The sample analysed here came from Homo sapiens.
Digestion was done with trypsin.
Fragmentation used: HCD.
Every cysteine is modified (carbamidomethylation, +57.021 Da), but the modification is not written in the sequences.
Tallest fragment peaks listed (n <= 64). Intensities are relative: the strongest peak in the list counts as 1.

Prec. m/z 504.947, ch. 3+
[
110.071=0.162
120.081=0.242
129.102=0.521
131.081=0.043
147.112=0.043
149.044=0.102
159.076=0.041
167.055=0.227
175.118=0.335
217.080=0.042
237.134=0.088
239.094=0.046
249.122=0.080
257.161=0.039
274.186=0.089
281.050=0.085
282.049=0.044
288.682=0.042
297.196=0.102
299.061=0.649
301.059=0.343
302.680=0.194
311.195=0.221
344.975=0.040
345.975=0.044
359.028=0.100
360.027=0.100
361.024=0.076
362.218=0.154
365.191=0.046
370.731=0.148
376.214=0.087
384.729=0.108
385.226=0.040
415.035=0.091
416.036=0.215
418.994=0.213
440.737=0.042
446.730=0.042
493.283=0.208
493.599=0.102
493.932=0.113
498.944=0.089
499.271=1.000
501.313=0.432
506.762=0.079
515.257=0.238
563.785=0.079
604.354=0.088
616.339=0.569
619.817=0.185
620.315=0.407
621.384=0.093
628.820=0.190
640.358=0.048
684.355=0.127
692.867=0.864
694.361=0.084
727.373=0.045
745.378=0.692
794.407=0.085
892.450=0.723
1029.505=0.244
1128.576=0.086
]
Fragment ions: 110.07 is imm. H | 120.08 is imm. F | 129.10 is b2(2+) | 175.12 is y1 | 237.13 is VH internal | 257.16 is y2-NH3 | 274.19 is y2 | 302.68 is b5-NH3(2+) | 311.20 is b5(2+) | 365.19 is QVH internal | 376.21 is b6-NH3(2+) | 384.73 is b6(2+) | 440.74 is b7-NH3(2+) | 446.73 is y7(2+) | 498.94 is parent-H2O(3+) | 499.27 is parent-NH3(3+) | 501.31 is y4 | 506.76 is b8(2+) | 515.26 is y8(2+) | 563.79 is b9(2+) | 604.35 is b5-NH3 | 616.34 is y5 | 619.82 is y10-H2O(2+) | 621.38 is b5 | 628.82 is y10(2+) | 684.36 is y11-NH3(2+) | 692.87 is y11(2+) | 727.37 is y6-H2O | 745.38 is y6 | 892.45 is y7 | 1029.51 is y8 | 1128.58 is y9
Ranking:
1. KKQVHFEDNLVR - 99%
Modified residues: none; Chemical formula: C67H109N21O19; Share of listed intensity explained: 66%; Protein: Transmembrane protein 72 (TMEM72, A0PK05); Taxon: Homo sapiens; Order not fixed by the main ion series: none